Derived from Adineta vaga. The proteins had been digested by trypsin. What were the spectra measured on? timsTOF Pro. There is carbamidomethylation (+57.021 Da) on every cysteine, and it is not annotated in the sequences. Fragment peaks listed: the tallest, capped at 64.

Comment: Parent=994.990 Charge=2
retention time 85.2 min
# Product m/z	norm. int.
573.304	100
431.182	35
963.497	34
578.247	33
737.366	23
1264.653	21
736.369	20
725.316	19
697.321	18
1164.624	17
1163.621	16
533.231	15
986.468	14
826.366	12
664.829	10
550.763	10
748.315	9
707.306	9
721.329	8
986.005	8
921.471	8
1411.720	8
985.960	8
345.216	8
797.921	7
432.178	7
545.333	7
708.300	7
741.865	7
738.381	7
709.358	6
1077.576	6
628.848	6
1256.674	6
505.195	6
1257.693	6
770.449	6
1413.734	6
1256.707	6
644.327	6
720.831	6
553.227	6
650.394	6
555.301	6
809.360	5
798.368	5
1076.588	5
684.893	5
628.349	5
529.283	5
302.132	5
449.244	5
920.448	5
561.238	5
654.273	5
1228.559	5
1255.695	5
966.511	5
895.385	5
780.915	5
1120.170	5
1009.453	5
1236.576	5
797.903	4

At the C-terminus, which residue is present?
Lysine (K)

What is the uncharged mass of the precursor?
Mass (neutral) 1987.965 Da, computed as (m/z − 1.00728) × 2.

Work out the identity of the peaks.
345.216 y3 +TPK, 573.304 y5 +PM, 736.369 y6 +Y, 963.497 y8 +NL, 1076.588 y9 +I, 1163.621 y10 +S, 1264.653 y11 +T, 1411.720 y12 +F, 302.132 b3 +TAE, 431.182 b4 +E, 578.247 b5 +F, 725.316 b6 +F, 826.366 b7 +T, 555.301 y5-H2O, 707.306 b6-H2O, 895.385 b8-H2O, 1236.576 b11-NH3, 697.321 a6, 798.368 a7, 986.468 p-NH3^2, 449.244 internal FTSI, 553.227 internal EEFF, 1164.624 y10 13C

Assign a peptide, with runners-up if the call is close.
TAEEFFTSINLYPMTPK
Reliability: 99%

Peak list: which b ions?
b3, b4, b5, b6 and b7.

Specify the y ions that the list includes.
y3, y5, y6, y8, y9, y10, y11 and y12.

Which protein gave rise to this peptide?
Angiotensin-converting enzyme (EDS130_LOCUS14438, A0A814G0Q4, Adineta ricciae), residues 378 to 394.